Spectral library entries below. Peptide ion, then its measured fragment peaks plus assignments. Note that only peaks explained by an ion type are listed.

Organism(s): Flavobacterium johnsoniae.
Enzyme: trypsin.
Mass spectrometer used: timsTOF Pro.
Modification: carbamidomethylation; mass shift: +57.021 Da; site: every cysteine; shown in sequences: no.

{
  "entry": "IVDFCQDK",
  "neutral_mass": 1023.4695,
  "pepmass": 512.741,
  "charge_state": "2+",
  "mz": [362.173,390.200,550.222,812.323,911.388],
  "intensity": [128,73,92,999,294],
  "assignment": ["internal-VDF","y3","y4","y6","y7"]
}
Chance of being right: 99%